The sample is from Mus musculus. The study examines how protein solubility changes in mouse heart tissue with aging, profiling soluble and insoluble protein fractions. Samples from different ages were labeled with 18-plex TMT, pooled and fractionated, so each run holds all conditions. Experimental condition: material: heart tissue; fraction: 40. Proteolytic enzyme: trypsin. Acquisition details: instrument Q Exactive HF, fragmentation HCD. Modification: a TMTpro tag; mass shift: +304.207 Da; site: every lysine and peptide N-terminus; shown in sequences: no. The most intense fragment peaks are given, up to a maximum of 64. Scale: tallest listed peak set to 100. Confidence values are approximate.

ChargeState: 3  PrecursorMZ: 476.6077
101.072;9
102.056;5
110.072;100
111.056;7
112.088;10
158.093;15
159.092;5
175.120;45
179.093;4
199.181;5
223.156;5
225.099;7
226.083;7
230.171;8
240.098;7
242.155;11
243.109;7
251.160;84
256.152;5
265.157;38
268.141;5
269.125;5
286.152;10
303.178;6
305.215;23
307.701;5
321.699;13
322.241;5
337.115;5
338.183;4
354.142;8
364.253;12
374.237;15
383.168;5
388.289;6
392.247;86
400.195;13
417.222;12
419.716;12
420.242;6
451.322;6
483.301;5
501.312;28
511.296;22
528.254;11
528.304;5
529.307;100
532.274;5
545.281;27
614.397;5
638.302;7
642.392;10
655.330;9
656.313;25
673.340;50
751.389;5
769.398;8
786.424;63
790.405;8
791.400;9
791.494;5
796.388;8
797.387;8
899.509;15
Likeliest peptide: SHLLQQNQR, confident
PTMs: only the fixed ones
Molecular formula: C54[13C]7H103N19[15N]2O18
Precursor error: +3.3 ppm
Source protein: Hamartin (Tsc1, Q9EP53)
Species: Mus musculus
Neutral mass: 1426.801 Da
Labelled peaks: 101.07 is Imm-Q, 110.07 is Imm-H, 112.09 is Imm-R-NH3, 158.09 is y1-NH3, 175.12 is y1, 243.11 is int QN, 256.15 is b2-H2O(2+), 265.16 is b2(2+), 286.15 is y2-NH3, 303.18 is y2, 305.22 is tag ion, 321.70 is b3(2+), 364.25 is a1, 392.25 is b1, 400.20 is y3-NH3, 417.22 is y3, 501.31 is a2, 511.30 is b2-H2O, 528.25 is y4-NH3, 529.31 is b2, 545.28 is y4, 614.40 is a3, 642.39 is b3, 656.31 is y5-NH3, 673.34 is y5, 769.40 is y6-NH3, 786.42 is y6, 899.51 is y7